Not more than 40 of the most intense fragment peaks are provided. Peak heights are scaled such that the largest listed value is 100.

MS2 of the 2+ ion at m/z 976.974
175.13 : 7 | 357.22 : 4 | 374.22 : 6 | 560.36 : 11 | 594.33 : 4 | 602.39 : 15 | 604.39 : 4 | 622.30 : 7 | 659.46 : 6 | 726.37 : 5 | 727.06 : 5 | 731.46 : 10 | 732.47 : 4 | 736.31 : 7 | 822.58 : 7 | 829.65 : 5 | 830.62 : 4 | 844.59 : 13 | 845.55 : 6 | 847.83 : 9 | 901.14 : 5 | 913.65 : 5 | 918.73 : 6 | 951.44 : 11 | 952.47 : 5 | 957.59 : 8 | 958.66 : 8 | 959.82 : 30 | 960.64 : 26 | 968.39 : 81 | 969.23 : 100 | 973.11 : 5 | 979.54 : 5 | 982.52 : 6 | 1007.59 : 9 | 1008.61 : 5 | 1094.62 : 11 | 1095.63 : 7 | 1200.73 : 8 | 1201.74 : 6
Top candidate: QMNQHNGWLLEGQIER
Confidence: high
Chemical formula: C83H129N27O26S
Intensity explained: 42%
Bonds covered: 9 of 15
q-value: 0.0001
Order not fixed by the main ion series: Q1-M2, H5-N6, G7-W8, G12-E15
Fragment annotation: y1 = 175.13; b3-NH3 = 357.22; b3 = 374.22; y5 = 602.39; b5-NH3 = 622.30; y12++ = 726.37; y6 = 731.46; y6 isotope = 732.47; b6-NH3 = 736.31; y7 = 844.59; y7 isotope = 845.55; y14++ = 847.83; y8 = 957.59; prec-H2O++ = 968.39; b8-NH3 = 979.54; y10 = 1200.73; y10 isotope = 1201.74

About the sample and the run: Digested with trypsin. Instrument: Orbitrap Fusion, HCD. MS2 resolution: low (0.5 m/z tolerance).